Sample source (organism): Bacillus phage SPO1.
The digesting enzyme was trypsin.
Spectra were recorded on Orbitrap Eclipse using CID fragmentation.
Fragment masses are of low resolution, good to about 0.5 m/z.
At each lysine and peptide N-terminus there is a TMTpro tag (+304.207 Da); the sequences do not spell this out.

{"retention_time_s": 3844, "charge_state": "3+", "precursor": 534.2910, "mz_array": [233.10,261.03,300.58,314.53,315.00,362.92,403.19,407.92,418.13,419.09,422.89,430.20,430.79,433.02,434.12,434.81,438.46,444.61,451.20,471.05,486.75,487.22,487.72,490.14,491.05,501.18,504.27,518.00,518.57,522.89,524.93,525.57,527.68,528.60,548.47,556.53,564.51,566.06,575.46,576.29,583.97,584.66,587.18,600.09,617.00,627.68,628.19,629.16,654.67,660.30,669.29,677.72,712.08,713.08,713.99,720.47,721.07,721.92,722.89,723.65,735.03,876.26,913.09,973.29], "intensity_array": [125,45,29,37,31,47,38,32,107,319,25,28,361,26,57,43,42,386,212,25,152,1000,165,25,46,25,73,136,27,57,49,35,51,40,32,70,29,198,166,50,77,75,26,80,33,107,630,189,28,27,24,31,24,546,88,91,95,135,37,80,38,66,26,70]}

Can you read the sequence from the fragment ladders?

Precursor at m/z 534.2910 and 3+, hence neutral mass 1599.851 Da.

y series | from C-terminus | start H2O + H+ (19.018):
y1 451.20: +432.18 = K(+304.21)
y2 566.06: +114.86 = D
y3 713.08: +147.02 = F
y4 876.26: +163.18 = Y
y5 973.29: +97.03 = P
Delta (MH+ - last y): 627.57 = a gap consistent with H + W, after taking off the terminal +304.21

Reading the b ions from the N-terminus, with a proton (1.007) as the start:
b ion 491.05: +490.04 = a gap consistent with W, or A + D, or E + G, or S + V, after taking off the terminal +304.21
b ion 628.19: +137.14 = H

So far the sequence reads [490.04]HPYFDK, with masses in place of the unread parts.

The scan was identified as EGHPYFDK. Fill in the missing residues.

Gap 490.04 -> [TMTpro]-EG (490.271)
Peptide mass: 1599.854 Da (calculated).

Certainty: 99%
Ion assignments:
487.22	y5 2+
628.19	b3
713.08	y3
444.61	b5 2+
451.20	y1
566.06	y2
629.16	b3 iso1
575.46	b7 2+ or y7-H2O 2+
518.00	b6 2+
713.99	y3 iso1
600.09	a3
973.29	y5
876.26	y4
491.05	b2